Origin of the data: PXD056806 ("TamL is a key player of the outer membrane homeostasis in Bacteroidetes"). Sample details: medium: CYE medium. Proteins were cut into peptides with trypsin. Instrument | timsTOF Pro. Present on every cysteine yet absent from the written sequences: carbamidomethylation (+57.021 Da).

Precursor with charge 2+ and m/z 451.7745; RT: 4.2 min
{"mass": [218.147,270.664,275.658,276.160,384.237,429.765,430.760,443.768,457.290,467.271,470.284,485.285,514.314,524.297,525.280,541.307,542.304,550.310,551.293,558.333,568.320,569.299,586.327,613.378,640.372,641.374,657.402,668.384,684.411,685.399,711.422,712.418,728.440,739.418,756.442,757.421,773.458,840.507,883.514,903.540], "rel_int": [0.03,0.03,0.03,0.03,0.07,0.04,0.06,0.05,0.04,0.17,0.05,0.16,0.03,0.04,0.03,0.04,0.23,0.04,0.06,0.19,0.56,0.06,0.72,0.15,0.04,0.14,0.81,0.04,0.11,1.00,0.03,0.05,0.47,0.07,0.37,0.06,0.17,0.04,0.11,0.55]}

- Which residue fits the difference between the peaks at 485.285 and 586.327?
  A residue mass of 101.048, that of threonine (T), matches the observed gap of 101.042.

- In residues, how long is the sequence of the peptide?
  8 residues in total.

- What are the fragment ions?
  [(218.147, "y2"), (384.237, "b3"), (485.285, "b4"), (586.327, "b5"), (685.399, "b6"), (756.442, "b7"), (728.440, "y7-H2O"), (467.271, "b4-H2O"), (568.320, "b5-H2O"), (569.299, "b5-NH3"), (668.384, "b6-NH3"), (739.418, "b7-NH3"), (457.290, "a4"), (558.333, "a5"), (657.402, "a6")]

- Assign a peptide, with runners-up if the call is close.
  RINTTVAK [high]

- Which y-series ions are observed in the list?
  y2.

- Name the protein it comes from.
  Large ribosomal subunit protein bL17 (rplQ, A5FN14), residues 33 to 40.

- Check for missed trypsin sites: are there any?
  The chain stayed uncut after R1, which makes 1.